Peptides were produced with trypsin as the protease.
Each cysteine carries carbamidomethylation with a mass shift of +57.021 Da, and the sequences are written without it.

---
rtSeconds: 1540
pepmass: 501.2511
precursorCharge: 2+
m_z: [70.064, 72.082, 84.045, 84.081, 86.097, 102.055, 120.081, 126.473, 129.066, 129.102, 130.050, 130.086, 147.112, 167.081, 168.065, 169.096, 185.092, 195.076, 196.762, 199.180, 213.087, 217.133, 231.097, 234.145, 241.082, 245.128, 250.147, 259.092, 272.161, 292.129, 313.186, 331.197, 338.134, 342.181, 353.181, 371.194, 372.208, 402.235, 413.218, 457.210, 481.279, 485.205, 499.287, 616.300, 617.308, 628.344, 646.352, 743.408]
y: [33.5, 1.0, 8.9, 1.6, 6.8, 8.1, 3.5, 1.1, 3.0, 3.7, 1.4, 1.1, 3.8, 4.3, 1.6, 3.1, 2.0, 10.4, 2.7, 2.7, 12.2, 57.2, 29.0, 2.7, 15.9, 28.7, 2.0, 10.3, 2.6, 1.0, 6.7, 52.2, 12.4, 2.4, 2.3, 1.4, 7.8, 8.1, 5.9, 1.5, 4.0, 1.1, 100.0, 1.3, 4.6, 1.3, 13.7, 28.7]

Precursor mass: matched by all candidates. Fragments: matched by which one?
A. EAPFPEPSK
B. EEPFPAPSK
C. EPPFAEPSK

B, which is EEPFPAPSK. Matching b and y ions: 3 for A, 10 for B and 3 for C.

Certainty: 99%
Assignments:
mz,ion
70.064,imm P
84.045,imm E-H2O
84.081,imm K-NH3
102.055,a1
120.081,imm F
129.102,y1-H2O
130.086,y1-NH3
147.112,y1
167.081,int PS-H2O
169.096,int PA
185.092,int PS
217.133,int PF-CO
231.097,a2
234.145,y2
241.082,b2-H2O
245.128,int PF
250.147,y5++
259.092,b2
313.186,y3-H2O
331.197,y3
338.134,b3-H2O
342.181,int PFP
353.181,int PAPS
372.208,y7++
402.235,y4
413.218,int PFPA
481.279,y5-H2O
485.205,b4-H2O
499.287,y5
628.344,y6-H2O
646.352,y6
743.408,y7